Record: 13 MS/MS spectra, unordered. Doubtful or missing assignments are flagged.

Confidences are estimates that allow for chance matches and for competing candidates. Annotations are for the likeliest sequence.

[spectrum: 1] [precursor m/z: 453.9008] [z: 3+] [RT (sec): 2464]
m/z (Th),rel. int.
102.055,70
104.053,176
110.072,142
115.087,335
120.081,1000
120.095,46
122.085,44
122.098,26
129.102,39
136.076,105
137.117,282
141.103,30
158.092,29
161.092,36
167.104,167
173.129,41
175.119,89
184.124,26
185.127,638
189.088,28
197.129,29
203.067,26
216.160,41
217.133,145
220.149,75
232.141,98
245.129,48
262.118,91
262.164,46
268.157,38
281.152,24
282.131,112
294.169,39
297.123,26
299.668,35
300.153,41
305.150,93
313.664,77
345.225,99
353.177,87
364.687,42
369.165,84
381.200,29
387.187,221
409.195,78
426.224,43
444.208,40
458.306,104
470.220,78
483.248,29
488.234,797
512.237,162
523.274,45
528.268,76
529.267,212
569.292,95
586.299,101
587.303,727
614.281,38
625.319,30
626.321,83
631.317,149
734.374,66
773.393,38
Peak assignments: 185.13 is y1 +R(+10.01); 300.15 is y2 +D; 387.19 is y3 +S; 488.23 is y4 +T; 587.30 is y5 +V; 734.37 is y6 +F; 268.16 is b2 +MK(+8.01); 529.27 is b4 +FN; 626.32 is b5 +P; 313.66 is b5^2; 773.39 is b6 +F; 470.22 is y4-H2O; 569.29 is y5-H2O; 512.24 is b4-NH3; 305.15 is b5-NH3^2; 161.09 is TS-CO internal; 189.09 is TS internal; 203.07 is SD internal; 217.13 is PF-CO internal; 245.13 is PF internal; 262.12 is FN internal; 104.05 is imm(M); 120.08 is imm(F)
Call: MK(+8.01)FNPFVTSDR(+10.01) (high, 99%)
Chemical formula: C48[13C]12H92N10[15N]6O17S | Error: +2.5 ppm | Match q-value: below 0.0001

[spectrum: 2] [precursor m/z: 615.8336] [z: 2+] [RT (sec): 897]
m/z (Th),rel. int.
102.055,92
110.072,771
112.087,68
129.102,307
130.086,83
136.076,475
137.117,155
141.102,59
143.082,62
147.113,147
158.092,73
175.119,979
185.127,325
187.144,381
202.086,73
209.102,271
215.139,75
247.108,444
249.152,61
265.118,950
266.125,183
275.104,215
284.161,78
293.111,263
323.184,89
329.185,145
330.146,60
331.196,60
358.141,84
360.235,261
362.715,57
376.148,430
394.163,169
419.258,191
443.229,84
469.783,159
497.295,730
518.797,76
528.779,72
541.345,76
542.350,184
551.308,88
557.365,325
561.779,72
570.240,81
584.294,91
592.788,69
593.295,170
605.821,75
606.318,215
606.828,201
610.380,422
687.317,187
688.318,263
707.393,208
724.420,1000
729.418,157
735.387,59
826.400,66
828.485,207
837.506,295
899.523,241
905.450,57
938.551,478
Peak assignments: 175.12 is y1 +R; 360.24 is y2 +K(+57.02); 497.30 is y3 +H; 610.38 is y4 +I; 724.42 is y5 +N; 362.72 is y5^2; 837.51 is y6 +I; 419.26 is y6^2; 938.55 is y7 +T; 469.78 is y7^2; 551.31 is y8^2 +Y; 293.11 is b2 +EY; 394.16 is b3 +T; 528.78 is b8^2; 158.09 is y1-NH3; 707.39 is y5-NH3; 275.10 is b2-H2O; 376.15 is b3-H2O; 102.06 is a1; 265.12 is a2; 606.83 is parent-H2O^2; 187.14 is TI-CO internal; 215.14 is TI internal; 323.18 is HK(+57.02) internal; 329.19 is TIN internal; 110.07 is imm(H); 112.09 is imm(R-NH3); 136.08 is imm(Y)
Call: EYTINIHK(+57.02)R (medium, 70%)

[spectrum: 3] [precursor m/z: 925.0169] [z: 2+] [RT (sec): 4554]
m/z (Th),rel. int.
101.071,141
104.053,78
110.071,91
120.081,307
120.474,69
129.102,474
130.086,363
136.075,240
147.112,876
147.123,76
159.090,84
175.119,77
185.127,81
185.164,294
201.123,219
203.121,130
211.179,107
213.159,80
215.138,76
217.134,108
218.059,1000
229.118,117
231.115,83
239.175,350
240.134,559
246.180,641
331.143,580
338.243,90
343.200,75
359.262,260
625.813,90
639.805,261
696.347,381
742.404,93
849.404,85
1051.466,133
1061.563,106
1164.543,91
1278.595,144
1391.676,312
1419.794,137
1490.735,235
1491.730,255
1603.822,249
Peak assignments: 147.11 is y1 +K; 246.18 is y2 +V; 359.26 is y3 +I; 1419.79 is y13; 218.06 is b2 +GC(+57.02); 331.14 is b3 +I; 1051.47 is b10; 1164.54 is b11 +L; 1278.60 is b12 +N; 1391.68 is b13 +L; 1490.74 is b14 +V; 1603.82 is b15 +I; 129.10 is y1-H2O; 130.09 is y1-NH3; 185.16 is IV-CO internal; 201.12 is LS internal; 213.16 is IV internal; 1491.73 is b14 iso1
Call: GC(+57.02)IVDANLSVLNLVIVK with a sodium ion in place of a proton (+21.982 Da) (unlocalised) (fairly high, 90%)
From protein: Small ribosomal subunit protein eS6 (RPS6, P62753)

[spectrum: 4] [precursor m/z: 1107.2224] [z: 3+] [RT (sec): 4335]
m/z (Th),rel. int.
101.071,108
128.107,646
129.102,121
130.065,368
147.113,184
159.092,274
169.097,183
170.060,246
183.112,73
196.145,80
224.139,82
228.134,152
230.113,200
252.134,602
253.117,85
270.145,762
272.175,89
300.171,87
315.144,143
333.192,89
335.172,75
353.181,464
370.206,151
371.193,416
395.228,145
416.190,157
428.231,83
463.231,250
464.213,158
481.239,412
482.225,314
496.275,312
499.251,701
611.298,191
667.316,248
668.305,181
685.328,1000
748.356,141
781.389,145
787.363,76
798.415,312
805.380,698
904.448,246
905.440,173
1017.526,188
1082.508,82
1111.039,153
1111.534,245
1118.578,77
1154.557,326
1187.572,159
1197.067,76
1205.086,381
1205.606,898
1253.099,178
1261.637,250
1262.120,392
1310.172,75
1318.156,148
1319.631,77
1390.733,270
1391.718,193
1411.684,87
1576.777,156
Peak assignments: no ion series assigned
Call: none found

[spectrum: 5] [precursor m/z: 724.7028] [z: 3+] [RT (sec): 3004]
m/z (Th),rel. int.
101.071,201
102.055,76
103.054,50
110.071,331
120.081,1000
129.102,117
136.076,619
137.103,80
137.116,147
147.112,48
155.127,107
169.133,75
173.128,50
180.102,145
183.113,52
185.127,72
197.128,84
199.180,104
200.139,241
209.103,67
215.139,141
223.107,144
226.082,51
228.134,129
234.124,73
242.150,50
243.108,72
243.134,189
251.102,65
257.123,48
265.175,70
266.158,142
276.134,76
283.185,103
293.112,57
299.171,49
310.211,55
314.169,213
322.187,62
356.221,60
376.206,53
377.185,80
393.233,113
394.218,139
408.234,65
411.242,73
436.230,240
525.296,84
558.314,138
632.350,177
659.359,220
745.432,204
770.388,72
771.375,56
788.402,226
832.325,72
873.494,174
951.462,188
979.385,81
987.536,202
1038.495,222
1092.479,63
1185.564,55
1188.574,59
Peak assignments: 155.13 is y1 +K(+8.01); 283.19 is y2 +Q; 411.24 is y3 +Q; 558.31 is y4 +F; 659.36 is y5 +T; 788.40 is y6 +E; 951.46 is y7 +Y; 1038.50 is y8 +S; 1185.56 is y9 +F; 228.13 is b2 +NL; 299.17 is b3 +A; 436.23 is b4 +H; 632.35 is b6 +PV; 745.43 is b7 +I; 873.49 is b8 +Q; 987.54 is b9 +N; 137.12 is y1-H2O; 265.18 is y2-H2O; 266.16 is y2-NH3; 393.23 is y3-H2O; 394.22 is y3-NH3; 770.39 is y6-H2O; 771.38 is y6-NH3; 200.14 is a2; 408.23 is a4; 169.13 is PV-CO internal; 185.13 is LA internal; 197.13 is PV internal; 209.10 is AH internal; 223.11 is SY-CO internal; 242.15 is IQ internal; 243.11 is QN internal; 251.10 is SY internal; 257.12 is QQ internal; 276.13 is FQ internal; 293.11 is YE internal; 310.21 is PVI internal; 322.19 is LAH internal; 101.07 is imm(Q); 102.06 is imm(E); 110.07 is imm(H); 120.08 is imm(F); 136.08 is imm(Y)
Call: NLAHPVIQNFSYETFQQK(+8.01) (high, 99%)
Chemical formula: C93[13C]6H146N24[15N]2O29 | Error: -1.2 ppm | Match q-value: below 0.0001 | From protein: Telomeric repeat-binding factor 2 (TERF2, Q15554)

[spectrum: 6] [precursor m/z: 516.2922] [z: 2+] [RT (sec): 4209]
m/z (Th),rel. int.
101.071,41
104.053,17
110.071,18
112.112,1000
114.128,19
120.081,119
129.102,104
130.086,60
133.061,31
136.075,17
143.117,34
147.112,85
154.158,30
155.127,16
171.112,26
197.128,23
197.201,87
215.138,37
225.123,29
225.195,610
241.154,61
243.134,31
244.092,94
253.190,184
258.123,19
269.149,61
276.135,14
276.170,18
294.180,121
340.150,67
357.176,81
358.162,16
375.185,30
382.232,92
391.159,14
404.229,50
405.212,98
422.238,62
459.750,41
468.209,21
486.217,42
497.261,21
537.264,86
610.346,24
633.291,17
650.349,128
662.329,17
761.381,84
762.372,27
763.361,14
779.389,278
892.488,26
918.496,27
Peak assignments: no ion series assigned
Call: no confident match

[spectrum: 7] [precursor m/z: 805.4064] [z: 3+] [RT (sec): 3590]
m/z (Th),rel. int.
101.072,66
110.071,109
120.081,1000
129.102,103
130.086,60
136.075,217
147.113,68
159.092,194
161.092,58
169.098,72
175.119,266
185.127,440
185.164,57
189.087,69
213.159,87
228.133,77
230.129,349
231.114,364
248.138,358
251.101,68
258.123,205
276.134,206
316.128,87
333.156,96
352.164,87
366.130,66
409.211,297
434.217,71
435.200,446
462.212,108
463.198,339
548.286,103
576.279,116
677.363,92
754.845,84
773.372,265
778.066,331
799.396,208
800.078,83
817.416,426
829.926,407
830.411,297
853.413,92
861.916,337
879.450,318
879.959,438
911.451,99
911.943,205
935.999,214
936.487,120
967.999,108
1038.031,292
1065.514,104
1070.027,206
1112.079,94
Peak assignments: 185.13 is y1 +R(+10.01); 817.42 is y6; 409.21 is y6^2; 754.85 is y13^2; 861.92 is y15^2 +LT; 911.45 is y16^2 +V; 968.00 is y17^2 +I; 1070.03 is y19^2 +GF; 276.13 is b2 +QF; 333.16 is b3 +G; 853.41 is y15-NH3^2; 879.45 is y16-CH4SO^2; 936.00 is y17-CH4SO^2; 258.12 is b2-H2O; 316.13 is b3-NH3; 462.21 is b4-H2O; 463.20 is b4-NH3; 576.28 is b5-NH3; 101.07 is a1; 248.14 is a2; 799.40 is parent-H2O^3; 161.09 is TS-CO internal; 185.16 is IV-CO internal; 189.09 is TS internal; 213.16 is IV internal; 352.16 is FGF internal; 110.07 is imm(H); 120.08 is imm(F); 879.96 is y16-CH4SO^2 iso1
Call: QFGFIVLTTSAGIM(+15.99)DHEEAR(+10.01)R(+10.01) (fairly high, 90%)
Chemical formula: C92[13C]12H164N22[15N]8O33S | Error: +0.4 ppm | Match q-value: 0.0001 | From protein: Small ribosomal subunit protein uS8 (RPS15A, P62244)

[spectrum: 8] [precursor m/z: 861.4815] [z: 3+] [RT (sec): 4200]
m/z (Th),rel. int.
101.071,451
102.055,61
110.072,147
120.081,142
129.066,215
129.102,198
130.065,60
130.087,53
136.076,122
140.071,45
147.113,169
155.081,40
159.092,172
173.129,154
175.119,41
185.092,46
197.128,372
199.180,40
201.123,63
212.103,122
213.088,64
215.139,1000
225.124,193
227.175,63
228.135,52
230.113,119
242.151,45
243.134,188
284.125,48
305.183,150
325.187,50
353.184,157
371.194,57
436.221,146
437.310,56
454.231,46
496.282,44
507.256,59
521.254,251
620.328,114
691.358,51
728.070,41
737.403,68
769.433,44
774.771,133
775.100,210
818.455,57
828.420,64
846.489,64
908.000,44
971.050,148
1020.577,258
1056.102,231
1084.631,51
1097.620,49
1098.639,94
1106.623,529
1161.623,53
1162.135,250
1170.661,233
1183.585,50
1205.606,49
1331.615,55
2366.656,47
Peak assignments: 147.11 is y1 +K; 305.18 is y3 +GT; 521.25 is y5 +SE; 620.33 is y6 +V; 691.36 is y7 +A; 828.42 is y8 +H; 971.05 is y18^2; 1020.58 is y19^2 +V; 1056.10 is y20^2 +A; 1106.62 is y21^2 +T; 1170.66 is y22^2 +Q; 243.13 is b2 +EI; 371.19 is b3 +Q; 129.10 is y1-H2O; 130.09 is y1-NH3; 1097.62 is y21-H2O^2; 1162.14 is y22-NH3^2; 225.12 is b2-H2O; 353.18 is b3-H2O; 454.23 is b4-H2O; 769.43 is b14-H2O^2; 102.06 is a1; 215.14 is a2; 155.08 is PG internal; 199.18 is LL-CO internal; 212.10 is QT-H2O internal; 227.18 is LL internal; 230.11 is QT internal; 242.15 is IQ internal; 437.31 is LLLP internal; 101.07 is imm(Q); 110.07 is imm(H)
Call: EIQTAVRLLLPGELAKHAVSEGTK and a sodium ion in place of a proton (+21.982 Da), position not fixed by the fragments (low, 40%)

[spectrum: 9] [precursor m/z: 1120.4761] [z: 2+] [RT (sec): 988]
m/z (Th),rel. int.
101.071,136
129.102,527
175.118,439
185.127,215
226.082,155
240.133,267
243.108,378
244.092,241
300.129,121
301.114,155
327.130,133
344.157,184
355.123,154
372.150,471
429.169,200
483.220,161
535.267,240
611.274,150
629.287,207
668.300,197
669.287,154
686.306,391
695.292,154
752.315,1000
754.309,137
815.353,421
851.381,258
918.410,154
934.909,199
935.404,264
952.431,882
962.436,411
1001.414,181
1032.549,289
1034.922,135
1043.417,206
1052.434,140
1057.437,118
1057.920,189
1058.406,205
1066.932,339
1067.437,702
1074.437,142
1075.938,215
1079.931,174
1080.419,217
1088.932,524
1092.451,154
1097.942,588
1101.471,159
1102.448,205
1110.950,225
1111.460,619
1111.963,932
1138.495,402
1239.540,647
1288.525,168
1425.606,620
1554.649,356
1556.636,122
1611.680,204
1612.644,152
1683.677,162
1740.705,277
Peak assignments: 175.12 is y1 +R; 535.27 is y4 +C(+57.02)SL; 695.29 is y5 +C(+57.02); 752.32 is y6 +G; 851.38 is y7 +V; 952.43 is y8 +T; 1138.50 is y10 +AD; 1239.54 is y11 +T; 1425.61 is y13 +GE; 1554.65 is y14 +E; 1740.71 is y15 +E(+57.02); 934.91 is y16^2 +K; 243.11 is b3 +AGN; 372.15 is b4 +E; 686.31 is b6 +KE(+57.02); 815.35 is b7 +E; 1001.41 is b9 +GE; 1288.53 is b12 +TAD; 935.40 is y8-NH3; 611.27 is y11-H2O^2; 226.08 is b3-NH3; 355.12 is b4-NH3; 483.22 is b5-NH3; 668.30 is b6-H2O; 669.29 is b6-NH3; 101.07 is a2; 344.16 is a4; 1111.96 is parent-NH3^2; 244.09 is NE internal; 301.11 is GNE internal
Call: AGNEKE(+57.02)EGETADTVGC(+57.02)C(+57.02)SLR (medium, 65%); else AGNEK(+57.02)EEGETADTVGC(+57.02)C(+57.02)SLR (very low, 5%)
The fragments leave the site open.

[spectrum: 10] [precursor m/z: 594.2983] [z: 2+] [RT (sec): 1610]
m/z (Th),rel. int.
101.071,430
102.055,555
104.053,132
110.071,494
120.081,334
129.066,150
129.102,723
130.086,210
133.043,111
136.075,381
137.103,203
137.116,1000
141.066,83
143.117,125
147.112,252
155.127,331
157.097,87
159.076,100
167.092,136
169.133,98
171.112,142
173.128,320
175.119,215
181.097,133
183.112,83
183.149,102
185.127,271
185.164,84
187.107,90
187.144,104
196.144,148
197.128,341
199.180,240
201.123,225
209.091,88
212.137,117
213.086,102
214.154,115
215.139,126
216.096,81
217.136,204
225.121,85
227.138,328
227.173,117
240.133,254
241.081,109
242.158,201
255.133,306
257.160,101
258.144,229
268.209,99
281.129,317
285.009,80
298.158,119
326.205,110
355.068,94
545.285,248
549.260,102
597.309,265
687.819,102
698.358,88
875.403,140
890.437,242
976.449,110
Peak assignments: no ion series assigned
Call: no confident match

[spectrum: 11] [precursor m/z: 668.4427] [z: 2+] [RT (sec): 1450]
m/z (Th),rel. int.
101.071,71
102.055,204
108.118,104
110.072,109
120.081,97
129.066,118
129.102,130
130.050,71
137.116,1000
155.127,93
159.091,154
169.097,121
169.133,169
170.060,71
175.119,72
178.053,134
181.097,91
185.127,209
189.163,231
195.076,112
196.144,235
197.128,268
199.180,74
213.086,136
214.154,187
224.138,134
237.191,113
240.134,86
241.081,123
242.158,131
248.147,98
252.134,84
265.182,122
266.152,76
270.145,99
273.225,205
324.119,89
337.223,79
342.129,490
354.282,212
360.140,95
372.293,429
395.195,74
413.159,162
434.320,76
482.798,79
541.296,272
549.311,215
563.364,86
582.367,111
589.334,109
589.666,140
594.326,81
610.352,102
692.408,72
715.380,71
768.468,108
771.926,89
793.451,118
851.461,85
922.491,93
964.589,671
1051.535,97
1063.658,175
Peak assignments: 155.13 is y1 +K(+8.01); 242.16 is y2 +S; 582.37 is y5 +NLL; 768.47 is y7 +SV; 964.59 is y9 +PV; 482.80 is y9^2; 1063.66 is y10 +V; 273.23 is b2 +K(+8.01)K(+8.01); 372.29 is b3 +V; 137.12 is y1-H2O; 354.28 is b3-H2O; 610.35 is PVSVNL internal
Call: K(+8.01)K(+8.01)VPVSVNLLSK(+8.01) (high, 99%)
Chemical formula: C42[13C]18H110N10[15N]6O16 | Error: -0.2 ppm | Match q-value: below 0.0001 | From protein: Ribosomal L1 domain-containing protein 1 (RSL1D1, O76021)

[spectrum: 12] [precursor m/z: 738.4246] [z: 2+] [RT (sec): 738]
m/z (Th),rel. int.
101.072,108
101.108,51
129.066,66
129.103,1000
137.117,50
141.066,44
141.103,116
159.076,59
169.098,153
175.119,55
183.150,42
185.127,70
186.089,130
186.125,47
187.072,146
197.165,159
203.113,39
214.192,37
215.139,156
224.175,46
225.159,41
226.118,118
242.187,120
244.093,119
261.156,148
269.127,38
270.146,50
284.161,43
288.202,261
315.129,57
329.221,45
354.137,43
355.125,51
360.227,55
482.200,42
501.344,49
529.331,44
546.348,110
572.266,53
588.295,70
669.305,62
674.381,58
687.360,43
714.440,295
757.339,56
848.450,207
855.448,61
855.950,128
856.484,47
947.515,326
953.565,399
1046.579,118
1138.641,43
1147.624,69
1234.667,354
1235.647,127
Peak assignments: 261.16 is y2 +NK; 360.23 is y3 +V; 674.38 is y5 +KE(+57.02); 848.45 is y7 +SS; 947.52 is y8 +V; 1046.58 is y9 +V; 1147.62 is y10 +T; 1234.67 is y11 +S; 242.19 is b2 +KI; 329.22 is b3 +S; 529.33 is b5 +TV; 129.10 is y1-H2O; 224.18 is b2-H2O; 225.16 is b2-NH3; 101.11 is a1; 214.19 is a2; 501.34 is a5
Call: KISTVVSSKE(+57.02)VNK (low, 45%); else KISTVVSSK(+57.02)EVNK (very low, 30%)
The fragments leave the site open.

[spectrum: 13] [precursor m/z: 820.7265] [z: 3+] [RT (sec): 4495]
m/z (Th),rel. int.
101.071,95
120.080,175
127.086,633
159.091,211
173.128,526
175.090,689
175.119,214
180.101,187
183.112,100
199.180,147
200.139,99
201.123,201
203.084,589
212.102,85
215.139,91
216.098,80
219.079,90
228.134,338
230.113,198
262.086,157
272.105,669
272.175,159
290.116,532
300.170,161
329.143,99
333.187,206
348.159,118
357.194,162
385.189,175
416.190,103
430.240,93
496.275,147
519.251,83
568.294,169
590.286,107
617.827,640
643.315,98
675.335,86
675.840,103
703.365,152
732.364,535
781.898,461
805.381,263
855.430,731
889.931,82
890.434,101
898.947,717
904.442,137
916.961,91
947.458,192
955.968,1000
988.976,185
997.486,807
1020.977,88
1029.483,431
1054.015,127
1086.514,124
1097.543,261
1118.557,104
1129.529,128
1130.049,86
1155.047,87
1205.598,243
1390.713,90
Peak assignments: 175.12 is y1 +R; 333.19 is y3 +AS; 519.25 is y5 +GE; 590.29 is y6 +A; 703.37 is y7 +I; 430.24 is y8^2 +R; 568.29 is y10^2 +FE; 203.08 is b2 +AM; 1118.56 is y10-NH3; 904.44 is y16-NH3^2; 175.09 is a2; 120.08 is imm(F)
Call: AMGIM(+15.99)N(+0.98)SFLNDIFERIAGEASR as its M+1 isotope (low, 50%); else AMGIM(+15.99)NSFLN(+0.98)DIFERIAGEASR as its M+1 isotope (very low, 35%)

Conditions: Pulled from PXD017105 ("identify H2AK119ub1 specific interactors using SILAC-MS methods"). The analysed material came from Homo sapiens. The protease used was trypsin. Spectra were recorded on Q Exactive using HCD fragmentation.